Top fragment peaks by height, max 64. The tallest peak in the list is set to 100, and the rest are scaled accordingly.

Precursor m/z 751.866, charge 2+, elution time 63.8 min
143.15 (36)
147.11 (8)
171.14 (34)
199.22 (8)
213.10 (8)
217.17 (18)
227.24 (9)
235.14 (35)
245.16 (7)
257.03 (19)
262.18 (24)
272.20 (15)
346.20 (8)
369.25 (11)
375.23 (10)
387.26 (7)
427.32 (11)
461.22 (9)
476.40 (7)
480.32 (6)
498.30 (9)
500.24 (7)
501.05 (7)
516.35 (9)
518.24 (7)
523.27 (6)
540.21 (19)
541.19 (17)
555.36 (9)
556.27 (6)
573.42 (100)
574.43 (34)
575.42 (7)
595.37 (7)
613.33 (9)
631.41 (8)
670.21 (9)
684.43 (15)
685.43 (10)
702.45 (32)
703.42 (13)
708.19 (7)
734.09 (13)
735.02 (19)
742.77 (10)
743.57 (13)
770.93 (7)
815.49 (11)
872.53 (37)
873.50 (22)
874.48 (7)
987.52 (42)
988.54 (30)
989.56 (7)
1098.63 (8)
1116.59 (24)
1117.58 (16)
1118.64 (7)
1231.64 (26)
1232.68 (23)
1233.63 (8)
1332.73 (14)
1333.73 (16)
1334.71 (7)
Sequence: GLTDEDGLEPTIDK [99%]
Modifications: none; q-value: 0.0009; Precursor neutral mass: 1501.717 Da
Peak identities: 573.42 [y5], 987.52 [y9], 872.53 [y8], 143.15 [a2], 171.14 [b2], 574.43 [y5 isotope], 702.45 [y6], 988.54 [y9 isotope], 1231.64 [y11], 1116.59 [y10], 262.18 [y2], 1232.68 [y11 isotope], 873.50 [y8 isotope], 1117.58 [y10 isotope], 684.43 [y6-H2O], 272.20 [b3], 1332.73 [y12], 703.42 [y6 isotope], 815.49 [y7], 369.25 [b4-H2O], 742.77 [p-H2O(2+)], 375.23 [y3], 613.33 [b6-H2O], 555.36 [y5-H2O], 516.35 [b5], 498.30 [b5-H2O], 1098.63 [y10-H2O], 631.41 [b6], 147.11 [y1], 245.16 [y2-NH3], 387.26 [b4], 476.40 [y4]

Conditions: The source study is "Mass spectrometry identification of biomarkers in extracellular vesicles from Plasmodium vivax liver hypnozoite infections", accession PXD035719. Experimental condition: material: plasma extracellular vesicles. The digestion used trypsin. The instrument in this experiment was Orbitrap Fusion Lumos; ions were fragmented by HCD. Fragments were measured at unit resolution, so match them within 0.5 m/z.